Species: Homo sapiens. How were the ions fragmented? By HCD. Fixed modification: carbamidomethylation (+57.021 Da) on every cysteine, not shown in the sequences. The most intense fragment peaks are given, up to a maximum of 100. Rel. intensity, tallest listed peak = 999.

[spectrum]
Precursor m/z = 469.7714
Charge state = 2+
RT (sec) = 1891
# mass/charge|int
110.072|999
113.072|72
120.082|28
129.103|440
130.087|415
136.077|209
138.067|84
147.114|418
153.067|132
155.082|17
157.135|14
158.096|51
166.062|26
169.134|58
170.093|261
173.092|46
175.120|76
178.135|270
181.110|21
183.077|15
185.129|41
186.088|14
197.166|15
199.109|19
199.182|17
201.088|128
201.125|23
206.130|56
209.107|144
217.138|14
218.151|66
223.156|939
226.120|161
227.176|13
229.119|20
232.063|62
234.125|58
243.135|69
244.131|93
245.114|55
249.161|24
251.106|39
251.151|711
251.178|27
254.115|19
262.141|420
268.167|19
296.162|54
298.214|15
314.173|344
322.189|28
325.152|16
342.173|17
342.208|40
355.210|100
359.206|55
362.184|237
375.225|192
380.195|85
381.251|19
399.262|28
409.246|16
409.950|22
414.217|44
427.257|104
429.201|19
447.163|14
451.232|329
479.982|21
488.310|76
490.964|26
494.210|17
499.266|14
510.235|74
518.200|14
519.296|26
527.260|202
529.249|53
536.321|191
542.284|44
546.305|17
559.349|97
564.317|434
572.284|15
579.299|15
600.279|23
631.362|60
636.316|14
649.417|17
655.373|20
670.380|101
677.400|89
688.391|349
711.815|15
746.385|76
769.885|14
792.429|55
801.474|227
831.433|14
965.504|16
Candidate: HIEALLDK
How sure: near certain
PTMs: none; Formula: C42H71N11O13; Monoisotopic mass: 937.5233 Da; Precursor mass error: +5.3 ppm; Matched intensity: 72%; Backbone bonds with an ion: 7 of 7; Organism: Homo sapiens; Stretches of unproven order: none
Fragment annotation:
110.072,imm H
129.103,y_1-H2O
130.087,y_1-NH3
147.114,y_1
157.135,internal AL-CO
173.092,internal EA-CO
183.077,internal EA-H2O
185.129,internal AL
199.182,internal LL-CO
201.088,internal EA
201.125,internal LD-CO
223.156,a_2
226.120,b_4 2+
227.176,internal LL
229.119,internal LD
243.135,internal IE
244.131,y_2-H2O
245.114,y_2-NH3
251.151,b_2
262.141,y_2
296.162,internal IEA-H2O
298.214,internal ALL
314.173,internal IEA
362.184,b_3-H2O
375.225,y_3
380.195,b_3
427.257,internal IEAL
451.232,b_4
488.310,y_4
536.321,a_5
546.305,b_5-H2O
559.349,y_5
564.317,b_5
670.380,y_6-H2O
677.400,b_6
688.391,y_6
792.429,b_7
801.474,y_7